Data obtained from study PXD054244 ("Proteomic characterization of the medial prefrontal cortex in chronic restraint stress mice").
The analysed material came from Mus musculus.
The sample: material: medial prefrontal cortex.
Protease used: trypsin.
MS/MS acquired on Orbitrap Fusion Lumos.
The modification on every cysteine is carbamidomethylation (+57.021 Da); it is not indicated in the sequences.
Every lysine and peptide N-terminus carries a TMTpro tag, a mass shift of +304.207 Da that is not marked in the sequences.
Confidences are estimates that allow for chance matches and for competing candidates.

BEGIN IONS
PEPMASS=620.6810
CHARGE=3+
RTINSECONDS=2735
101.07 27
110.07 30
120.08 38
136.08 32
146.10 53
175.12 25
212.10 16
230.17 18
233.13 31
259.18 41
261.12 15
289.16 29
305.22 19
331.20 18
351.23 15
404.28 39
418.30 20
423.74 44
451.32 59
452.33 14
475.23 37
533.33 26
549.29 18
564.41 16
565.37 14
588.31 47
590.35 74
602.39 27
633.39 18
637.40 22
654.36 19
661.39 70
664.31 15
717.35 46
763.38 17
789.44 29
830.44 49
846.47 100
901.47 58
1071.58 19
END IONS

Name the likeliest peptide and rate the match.
LDGAQGLALEIGENR 0.99

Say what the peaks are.
b6 846.47, b3 590.35, b4 661.39, y8 901.47, y7 830.44, y5 588.31, y6 717.35, y4 475.23, y2 289.16, immonium Q 101.07, b2 533.33, y1 175.12, b1 418.30, y10 1071.58, intact tag 305.22, a4 633.39

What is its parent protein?
PIH1 domain-containing protein 1 (Pih1d1, Q9CQJ2), residues 229 to 243.

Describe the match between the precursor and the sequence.
Using the theoretical m/z of 620.6764, one obtains an error of +7.4 ppm.

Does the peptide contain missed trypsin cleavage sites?
It has none.